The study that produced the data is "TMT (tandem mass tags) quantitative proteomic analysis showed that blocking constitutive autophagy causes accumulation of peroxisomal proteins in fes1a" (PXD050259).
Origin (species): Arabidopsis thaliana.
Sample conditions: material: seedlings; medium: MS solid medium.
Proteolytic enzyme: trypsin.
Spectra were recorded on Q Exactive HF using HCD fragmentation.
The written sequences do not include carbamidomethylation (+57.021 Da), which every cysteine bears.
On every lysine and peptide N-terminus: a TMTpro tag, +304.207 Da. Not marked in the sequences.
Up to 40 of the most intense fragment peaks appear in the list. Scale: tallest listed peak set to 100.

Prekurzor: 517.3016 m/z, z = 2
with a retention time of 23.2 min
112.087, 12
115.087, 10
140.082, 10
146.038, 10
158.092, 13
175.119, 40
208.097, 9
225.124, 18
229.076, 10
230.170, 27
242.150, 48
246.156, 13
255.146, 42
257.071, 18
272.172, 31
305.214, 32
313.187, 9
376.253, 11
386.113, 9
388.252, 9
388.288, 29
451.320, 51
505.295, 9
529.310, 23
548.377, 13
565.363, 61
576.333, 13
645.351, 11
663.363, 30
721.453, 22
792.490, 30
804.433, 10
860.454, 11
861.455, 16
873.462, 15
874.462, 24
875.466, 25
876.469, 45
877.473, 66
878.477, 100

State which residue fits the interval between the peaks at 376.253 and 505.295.
The gap comes to 129.042. The residue that fits is glutamate (E), residue mass 129.043.

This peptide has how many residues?
7 amino acid residues.

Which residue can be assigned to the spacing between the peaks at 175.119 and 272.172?
Taking the difference yields 97.053, in agreement with proline (P), residue mass 97.053.

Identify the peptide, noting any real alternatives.
AEASVPR (prob. 0.99)

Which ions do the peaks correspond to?
y1 175.119, y2 272.172, y5 529.310, b1 376.253, b2 505.295, b3 576.333, b4 663.363, y1-NH3 158.092, y2-NH3 255.146, b4-H2O 645.351, immonium R-NH3 112.087, whole tag 305.214